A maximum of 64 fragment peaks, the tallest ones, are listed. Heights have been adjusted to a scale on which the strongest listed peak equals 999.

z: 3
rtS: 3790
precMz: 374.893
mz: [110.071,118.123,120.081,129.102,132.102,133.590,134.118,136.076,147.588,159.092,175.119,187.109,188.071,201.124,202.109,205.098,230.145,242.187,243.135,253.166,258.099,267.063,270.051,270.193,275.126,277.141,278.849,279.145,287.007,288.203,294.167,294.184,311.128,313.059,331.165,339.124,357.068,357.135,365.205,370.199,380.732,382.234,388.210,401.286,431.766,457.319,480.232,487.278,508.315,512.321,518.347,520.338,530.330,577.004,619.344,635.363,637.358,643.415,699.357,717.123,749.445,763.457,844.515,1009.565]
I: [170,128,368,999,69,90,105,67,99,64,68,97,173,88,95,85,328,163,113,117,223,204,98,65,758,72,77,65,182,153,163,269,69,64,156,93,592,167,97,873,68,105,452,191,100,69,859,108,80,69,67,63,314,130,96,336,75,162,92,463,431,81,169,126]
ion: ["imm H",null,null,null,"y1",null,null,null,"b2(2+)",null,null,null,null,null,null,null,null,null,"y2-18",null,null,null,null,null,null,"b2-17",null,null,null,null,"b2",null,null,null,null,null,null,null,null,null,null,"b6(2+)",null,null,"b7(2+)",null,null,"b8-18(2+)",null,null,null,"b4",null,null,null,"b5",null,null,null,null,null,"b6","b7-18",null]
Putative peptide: HRLLDKVEL (fairly confident, 90%)
Modifications: none
Formula: C50H87N15O14
Calculated mass: 1121.6557 Da
Bond coverage: 6 of 8
Precursor neutral mass: 1121.657 Da

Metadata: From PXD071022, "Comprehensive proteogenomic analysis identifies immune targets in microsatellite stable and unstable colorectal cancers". This one is from Homo sapiens. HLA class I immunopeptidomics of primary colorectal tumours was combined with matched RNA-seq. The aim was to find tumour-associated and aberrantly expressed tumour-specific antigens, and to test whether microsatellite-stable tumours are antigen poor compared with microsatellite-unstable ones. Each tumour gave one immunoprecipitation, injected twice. Sample details: material: primary tumor tissue (colon); clinical group: colorectal adenocarcinoma; extract: HLA class I peptides (W6/32 immunoprecipitation). Protease: none. Tandem mass spectra were obtained on Orbitrap Ascend.